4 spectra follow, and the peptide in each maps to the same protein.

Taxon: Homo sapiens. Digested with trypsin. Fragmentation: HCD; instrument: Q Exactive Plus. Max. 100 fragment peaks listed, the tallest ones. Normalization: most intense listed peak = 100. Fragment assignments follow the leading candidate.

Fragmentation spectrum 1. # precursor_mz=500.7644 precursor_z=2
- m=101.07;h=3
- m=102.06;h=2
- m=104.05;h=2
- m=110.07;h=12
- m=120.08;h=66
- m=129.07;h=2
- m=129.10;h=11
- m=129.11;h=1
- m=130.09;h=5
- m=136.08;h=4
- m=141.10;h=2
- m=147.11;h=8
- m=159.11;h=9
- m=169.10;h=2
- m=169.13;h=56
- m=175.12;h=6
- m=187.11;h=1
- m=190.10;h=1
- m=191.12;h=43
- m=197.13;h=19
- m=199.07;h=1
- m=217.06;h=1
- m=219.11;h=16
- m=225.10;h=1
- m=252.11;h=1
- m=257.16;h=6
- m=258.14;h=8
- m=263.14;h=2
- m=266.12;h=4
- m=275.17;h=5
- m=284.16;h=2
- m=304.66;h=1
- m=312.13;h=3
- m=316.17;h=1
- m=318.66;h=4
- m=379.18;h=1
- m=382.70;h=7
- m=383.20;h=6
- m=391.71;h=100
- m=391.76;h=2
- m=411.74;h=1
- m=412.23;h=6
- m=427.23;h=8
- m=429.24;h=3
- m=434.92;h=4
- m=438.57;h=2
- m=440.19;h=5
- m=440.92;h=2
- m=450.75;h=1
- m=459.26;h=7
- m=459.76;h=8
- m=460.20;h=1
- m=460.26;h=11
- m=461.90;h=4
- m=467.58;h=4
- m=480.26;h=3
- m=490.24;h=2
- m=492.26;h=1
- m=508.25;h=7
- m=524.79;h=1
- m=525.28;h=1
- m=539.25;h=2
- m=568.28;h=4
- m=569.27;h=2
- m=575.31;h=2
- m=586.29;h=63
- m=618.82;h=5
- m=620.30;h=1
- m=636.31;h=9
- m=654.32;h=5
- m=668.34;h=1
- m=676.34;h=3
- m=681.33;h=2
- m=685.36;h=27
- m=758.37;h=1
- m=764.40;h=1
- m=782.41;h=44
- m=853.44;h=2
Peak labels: 147.11 y1, 275.17 y2, 412.23 y3, 586.29 y5, 685.36 y6, 782.41 y7, 391.71 y7^2, 427.23 y8^2, 219.11 b2, 316.17 b3, 129.10 y1-H2O, 130.09 y1-NH3, 257.16 y2-H2O, 258.14 y2-NH3, 568.28 y5-H2O, 569.27 y5-NH3, 764.40 y7-H2O, 382.70 y7-H2O^2, 383.20 y7-NH3^2, 191.12 a2, 141.10 int(AP-CO), 159.11 int(VS-CO), 169.10 int(AP), 169.13 int(PV-CO), 187.11 int(VS), 197.13 int(PV), 225.10 int(SH), 266.12 int(HQ), 284.16 int(PVS), 312.13 int(SSH), 440.19 int(SSHQ), 508.25 int(PVSSH), 636.31 int(PVSSHQ), 101.07 immonium Q, 110.07 immonium H, 120.08 immonium F
Putative peptide: FAPVSSHQK
Conf.: confident
Not ruled out: n/a

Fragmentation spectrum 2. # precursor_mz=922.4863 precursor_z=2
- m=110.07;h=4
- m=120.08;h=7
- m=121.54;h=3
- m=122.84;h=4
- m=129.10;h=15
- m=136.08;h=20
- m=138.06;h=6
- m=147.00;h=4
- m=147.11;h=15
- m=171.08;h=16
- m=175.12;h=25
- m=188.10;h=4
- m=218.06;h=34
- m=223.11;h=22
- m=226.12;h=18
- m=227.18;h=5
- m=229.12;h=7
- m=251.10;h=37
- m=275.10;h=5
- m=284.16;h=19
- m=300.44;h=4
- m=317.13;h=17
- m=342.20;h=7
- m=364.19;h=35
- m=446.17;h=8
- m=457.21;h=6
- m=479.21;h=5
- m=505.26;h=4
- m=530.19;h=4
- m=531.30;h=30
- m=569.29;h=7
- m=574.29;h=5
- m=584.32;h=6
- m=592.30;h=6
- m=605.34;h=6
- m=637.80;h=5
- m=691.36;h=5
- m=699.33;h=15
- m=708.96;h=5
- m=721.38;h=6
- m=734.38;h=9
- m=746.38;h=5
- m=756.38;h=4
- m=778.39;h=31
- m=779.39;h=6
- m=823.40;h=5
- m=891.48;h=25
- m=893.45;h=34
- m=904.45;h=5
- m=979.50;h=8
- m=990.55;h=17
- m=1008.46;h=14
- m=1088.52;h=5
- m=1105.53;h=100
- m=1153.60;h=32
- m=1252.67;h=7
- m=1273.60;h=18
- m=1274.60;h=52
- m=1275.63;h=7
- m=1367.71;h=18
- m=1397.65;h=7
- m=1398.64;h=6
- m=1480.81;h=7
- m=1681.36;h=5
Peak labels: 147.11 y1, 584.32 y6, 721.38 y7, 778.39 y8, 891.48 y9, 990.55 y10, 1153.60 y11, 1252.67 y12, 1367.71 y13, 1480.81 y14, 251.10 b2, 364.19 b3, 592.30 b5, 691.36 b6, 756.38 b14^2, 129.10 y1-H2O, 574.29 b5-H2O, 223.11 a2, 342.20 int(LLD), 110.07 immonium H, 136.08 immonium Y
Putative peptide: SYLLDVYVIGHGGHSVK
Conf.: confident
Not ruled out: n/a

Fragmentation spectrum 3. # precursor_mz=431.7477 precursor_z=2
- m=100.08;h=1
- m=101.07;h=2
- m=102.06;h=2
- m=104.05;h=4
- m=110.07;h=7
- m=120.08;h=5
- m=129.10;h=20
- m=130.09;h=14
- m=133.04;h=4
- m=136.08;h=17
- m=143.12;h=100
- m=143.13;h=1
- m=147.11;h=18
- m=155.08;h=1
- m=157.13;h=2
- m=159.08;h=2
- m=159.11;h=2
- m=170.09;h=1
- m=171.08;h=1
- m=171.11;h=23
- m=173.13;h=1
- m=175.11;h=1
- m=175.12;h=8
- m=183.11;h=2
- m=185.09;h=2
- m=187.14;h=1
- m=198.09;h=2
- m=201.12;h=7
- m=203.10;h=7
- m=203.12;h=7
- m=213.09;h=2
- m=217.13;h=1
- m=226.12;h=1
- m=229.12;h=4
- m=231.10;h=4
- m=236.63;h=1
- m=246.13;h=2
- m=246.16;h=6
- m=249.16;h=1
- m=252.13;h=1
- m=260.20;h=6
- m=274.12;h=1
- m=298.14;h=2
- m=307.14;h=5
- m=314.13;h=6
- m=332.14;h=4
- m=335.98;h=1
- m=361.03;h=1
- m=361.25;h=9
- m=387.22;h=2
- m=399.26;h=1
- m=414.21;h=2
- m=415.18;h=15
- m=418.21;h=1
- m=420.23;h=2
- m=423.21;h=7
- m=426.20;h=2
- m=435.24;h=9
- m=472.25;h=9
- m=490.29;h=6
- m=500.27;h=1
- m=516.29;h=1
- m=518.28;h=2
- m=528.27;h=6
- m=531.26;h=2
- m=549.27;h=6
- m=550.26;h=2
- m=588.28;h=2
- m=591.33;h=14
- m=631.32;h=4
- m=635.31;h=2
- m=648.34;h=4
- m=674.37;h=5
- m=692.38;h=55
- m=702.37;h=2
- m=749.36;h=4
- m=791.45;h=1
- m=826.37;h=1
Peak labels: 147.11 y1, 260.20 y2, 361.25 y3, 490.29 y4, 591.33 y5, 692.38 y6, 791.45 y7, 171.11 b2, 129.10 y1-H2O, 130.09 y1-NH3, 674.37 y6-H2O, 143.12 a2, 173.13 int(VT-CO), 175.11 int(TT-CO), 183.11 int(VT-H2O), 185.09 int(TT-H2O), 201.12 int(VT), 203.10 int(TT), 213.09 int(TE-H2O), 231.10 int(TE), 314.13 int(TTE-H2O), 332.14 int(TTE), 102.06 immonium E
Putative peptide: AVTTETIK
Conf.: confident
Not ruled out: n/a

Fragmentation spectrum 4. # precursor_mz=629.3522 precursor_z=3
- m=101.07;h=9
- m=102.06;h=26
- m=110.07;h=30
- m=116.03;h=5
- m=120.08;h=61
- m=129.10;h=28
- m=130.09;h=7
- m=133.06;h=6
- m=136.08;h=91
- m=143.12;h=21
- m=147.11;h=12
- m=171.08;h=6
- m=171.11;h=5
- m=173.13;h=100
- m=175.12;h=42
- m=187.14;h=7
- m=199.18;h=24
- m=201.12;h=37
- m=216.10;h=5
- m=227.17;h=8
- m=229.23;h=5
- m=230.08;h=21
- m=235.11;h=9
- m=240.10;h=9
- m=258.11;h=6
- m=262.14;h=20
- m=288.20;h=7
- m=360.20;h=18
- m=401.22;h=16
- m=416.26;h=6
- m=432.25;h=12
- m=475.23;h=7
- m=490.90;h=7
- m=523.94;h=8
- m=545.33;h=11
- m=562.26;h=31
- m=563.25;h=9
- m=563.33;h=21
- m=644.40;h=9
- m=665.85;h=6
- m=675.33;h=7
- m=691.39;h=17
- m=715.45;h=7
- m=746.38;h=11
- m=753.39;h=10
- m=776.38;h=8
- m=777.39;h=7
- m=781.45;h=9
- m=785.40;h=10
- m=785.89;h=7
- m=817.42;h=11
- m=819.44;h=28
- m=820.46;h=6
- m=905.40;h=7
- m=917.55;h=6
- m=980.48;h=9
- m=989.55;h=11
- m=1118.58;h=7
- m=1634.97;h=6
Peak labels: 175.12 y1, 288.20 y2, 416.26 y3, 563.33 y4, 691.39 y5, 819.44 y6, 989.55 y8, 1118.58 y9, 227.17 b2, 199.18 a2, 101.07 immonium Q, 102.06 immonium E, 120.08 immonium F
Putative peptide: LLLSQNVEGIQQFQLR
Conf.: confident
Not ruled out: n/a

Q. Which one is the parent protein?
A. Protein NDNF (NDNF, Q8TB73).

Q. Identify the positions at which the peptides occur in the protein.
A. FAPVSSHQK (365-373), LLLSQNVEGIQQFQLR (395-410), AVTTETIK (526-533), SYLLDVYVIGHGGHSVK (540-556).

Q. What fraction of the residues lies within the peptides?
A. That is 50 of 568 residues, so 9%.